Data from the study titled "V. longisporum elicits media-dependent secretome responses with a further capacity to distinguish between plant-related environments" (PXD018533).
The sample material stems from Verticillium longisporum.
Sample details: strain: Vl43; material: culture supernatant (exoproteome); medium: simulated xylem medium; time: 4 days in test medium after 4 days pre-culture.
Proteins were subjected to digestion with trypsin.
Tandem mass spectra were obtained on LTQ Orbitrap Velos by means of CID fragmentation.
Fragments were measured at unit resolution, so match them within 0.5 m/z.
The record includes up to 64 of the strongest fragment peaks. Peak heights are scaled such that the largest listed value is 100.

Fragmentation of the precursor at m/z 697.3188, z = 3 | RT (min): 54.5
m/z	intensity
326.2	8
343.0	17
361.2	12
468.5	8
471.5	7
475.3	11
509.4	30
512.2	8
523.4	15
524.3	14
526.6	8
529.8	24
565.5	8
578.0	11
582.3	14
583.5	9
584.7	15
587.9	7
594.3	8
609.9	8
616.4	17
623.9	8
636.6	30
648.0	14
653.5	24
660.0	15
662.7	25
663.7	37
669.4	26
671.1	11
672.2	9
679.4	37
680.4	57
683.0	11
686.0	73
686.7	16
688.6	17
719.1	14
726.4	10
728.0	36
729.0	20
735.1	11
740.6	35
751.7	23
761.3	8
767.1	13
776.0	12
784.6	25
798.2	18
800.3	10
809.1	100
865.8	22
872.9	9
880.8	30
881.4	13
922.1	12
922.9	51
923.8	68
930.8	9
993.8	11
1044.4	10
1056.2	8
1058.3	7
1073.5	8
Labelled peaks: 809.1 = y14++; 922.9 = y16++; 728.0 = b12++; 740.6 = y13++; 636.6 = y6+; 880.8 = y8+; 509.4 = y9++; 784.6 = b13++; 751.7 = y7+; 865.8 = y15++; 523.4 = y5+; 361.2 = b3+; 683.0 = y12++; 726.4 = b6+; 1073.5 = b9+; 594.3 = b5-NH3+
Leading candidate: NMDLHDFLSHEDLGSFGR
Confidence in the match: 99%
Modifications: none | Elemental formula: C90H132N26O30S | Calculated monoisotopic mass: 2088.9323 Da | Precursor mass error: +1.1 ppm | Precursor neutral mass: 2088.935 Da